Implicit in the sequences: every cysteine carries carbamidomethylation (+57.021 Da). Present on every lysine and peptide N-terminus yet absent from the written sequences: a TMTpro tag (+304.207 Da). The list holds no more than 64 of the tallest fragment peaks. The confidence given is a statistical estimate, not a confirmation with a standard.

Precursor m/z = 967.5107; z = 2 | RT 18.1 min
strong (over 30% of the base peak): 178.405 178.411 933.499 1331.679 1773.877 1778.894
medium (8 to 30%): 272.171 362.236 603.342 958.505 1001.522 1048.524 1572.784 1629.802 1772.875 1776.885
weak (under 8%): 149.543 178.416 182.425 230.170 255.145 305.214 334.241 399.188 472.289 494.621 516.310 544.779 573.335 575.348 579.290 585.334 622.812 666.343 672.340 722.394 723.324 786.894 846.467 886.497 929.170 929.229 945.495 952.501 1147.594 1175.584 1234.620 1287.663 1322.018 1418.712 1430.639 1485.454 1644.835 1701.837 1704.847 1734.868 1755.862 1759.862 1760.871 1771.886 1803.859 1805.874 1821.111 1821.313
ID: GPGSPSVDSSSVTTVPR (high)
Molecular formula: C75[13C]7H137N21[15N]2O30 | Calculated mass: 1933.0077 Da | Mass error: -0.5 ppm | Share of listed intensity explained: 37% | Bonds covered: 12 of 16 | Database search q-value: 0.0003 | Protein: FHF complex subunit HOOK-interacting protein 1B (FHIP1B, Q8N612) | Residues: 479-495 | Taxon: Homo sapiens
Fragment assignments:
ion	m/z
y_2-NH3	255.145
y_2	272.171
tag ion	305.214
a_1	334.241
b_1	362.236
int PSVD	399.188
y_4	472.289
b_3	516.310
y_5	573.335
a_4	575.348
b_4-H2O	585.334
b_4	603.342
y_13^2	666.343
y_16^2	786.894
y_8	846.467
b_7	886.497
y_9	933.499
prec-H2O^2	958.505
b_8	1001.522
y_10	1048.524
y_11	1147.594
b_10	1175.584
y_12	1234.620
y_13	1331.679
y_14	1418.712
y_16	1572.784
b_15-H2O	1644.835

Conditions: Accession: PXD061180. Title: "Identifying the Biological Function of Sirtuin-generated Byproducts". Species: Homo sapiens. Sample details: strain: HCT116; material: cell lysate; extract: soluble fraction after 48-58 °C heat gradient; multiplexed treatments: water control, O-acetyl-ADP-ribose, ADP-ribose, nicotinamide, NAD, AMP (1 mM each). Protein cleavage by trypsin. Acquisition details: instrument Orbitrap Fusion Lumos, fragmentation HCD.